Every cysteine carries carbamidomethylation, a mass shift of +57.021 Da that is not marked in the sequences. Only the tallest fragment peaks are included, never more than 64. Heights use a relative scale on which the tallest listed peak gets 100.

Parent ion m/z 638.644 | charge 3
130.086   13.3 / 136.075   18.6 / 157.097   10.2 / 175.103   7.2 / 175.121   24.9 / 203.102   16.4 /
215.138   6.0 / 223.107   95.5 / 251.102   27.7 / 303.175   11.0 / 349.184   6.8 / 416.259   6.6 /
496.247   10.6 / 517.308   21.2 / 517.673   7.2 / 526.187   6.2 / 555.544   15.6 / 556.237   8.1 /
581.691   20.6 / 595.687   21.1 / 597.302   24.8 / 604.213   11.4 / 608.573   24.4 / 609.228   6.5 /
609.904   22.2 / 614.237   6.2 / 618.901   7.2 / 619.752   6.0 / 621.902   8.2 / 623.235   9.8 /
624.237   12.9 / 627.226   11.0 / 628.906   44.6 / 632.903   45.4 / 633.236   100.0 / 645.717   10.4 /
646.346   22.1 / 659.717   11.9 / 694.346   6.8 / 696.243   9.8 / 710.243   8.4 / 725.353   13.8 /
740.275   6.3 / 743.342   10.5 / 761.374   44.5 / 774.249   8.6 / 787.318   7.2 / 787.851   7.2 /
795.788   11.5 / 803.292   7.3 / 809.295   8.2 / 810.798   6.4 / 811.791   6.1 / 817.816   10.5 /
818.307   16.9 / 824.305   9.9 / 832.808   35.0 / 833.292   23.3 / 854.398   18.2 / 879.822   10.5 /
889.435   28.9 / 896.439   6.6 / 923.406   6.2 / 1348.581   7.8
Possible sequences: {"TTLIHSNEEGADETIQR": "99%"}
Modified residues: none; Chemical formula: C78H128N24O32; Monoisotopic mass: 1912.9126 Da; Share of listed intensity explained: 18%; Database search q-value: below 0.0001; Taxon: Caenorhabditis elegans; Measured neutral mass: 1912.910 Da
Interpreted peaks:
761.374	y6
889.435	y8
175.121	y1
646.346	y5
517.308	y4
203.102	b2
303.175	y2
1348.581	y12
416.259	y3
896.439	b8

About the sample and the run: Sample origin: Caenorhabditis elegans. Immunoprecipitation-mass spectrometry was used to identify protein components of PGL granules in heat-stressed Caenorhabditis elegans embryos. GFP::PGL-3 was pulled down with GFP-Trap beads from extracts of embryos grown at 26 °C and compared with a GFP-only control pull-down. The sample: material: embryos; treatment: heat stress (26 °C); extract: GFP-Trap immunoprecipitation. Enzyme used for proteolysis: trypsin. For these measurements the instrument was Orbitrap Exploris 480 and fragmentation was done by HCD.